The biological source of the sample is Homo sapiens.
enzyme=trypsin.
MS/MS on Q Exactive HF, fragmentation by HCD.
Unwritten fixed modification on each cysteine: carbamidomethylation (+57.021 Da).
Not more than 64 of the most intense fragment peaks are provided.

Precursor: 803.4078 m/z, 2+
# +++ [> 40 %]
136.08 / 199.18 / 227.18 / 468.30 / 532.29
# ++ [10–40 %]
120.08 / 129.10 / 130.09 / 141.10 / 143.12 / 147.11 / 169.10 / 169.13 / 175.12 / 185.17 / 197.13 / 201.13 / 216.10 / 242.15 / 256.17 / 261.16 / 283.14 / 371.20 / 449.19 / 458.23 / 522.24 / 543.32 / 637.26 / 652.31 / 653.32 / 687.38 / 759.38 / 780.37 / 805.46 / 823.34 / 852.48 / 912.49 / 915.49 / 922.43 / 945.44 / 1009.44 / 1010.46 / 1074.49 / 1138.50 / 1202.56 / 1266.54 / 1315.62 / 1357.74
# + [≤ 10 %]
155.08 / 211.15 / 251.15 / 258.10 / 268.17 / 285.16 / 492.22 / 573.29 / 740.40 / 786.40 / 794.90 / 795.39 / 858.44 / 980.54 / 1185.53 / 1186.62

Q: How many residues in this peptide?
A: It has 13 residues.

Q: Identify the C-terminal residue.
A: R = arginine.

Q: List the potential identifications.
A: LLIQESVWDEAM[Oxidation]R, almost certain

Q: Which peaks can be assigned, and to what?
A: {"227.18": "b2", "199.18": "a2", "175.12": "y1", "823.34": "y6", "1074.49": "y9-CH4SO", "1009.44": "y8", "1138.50": "y9", "945.44": "y8-CH4SO", "1266.54": "y10", "522.24": "y4", "922.43": "y7", "637.26": "y5", "458.23": "y4-CH4SO", "794.90": "precursor-NH3^2"}

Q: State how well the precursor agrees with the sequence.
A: Theoretical m/z 803.4007; mass error +8.8 ppm.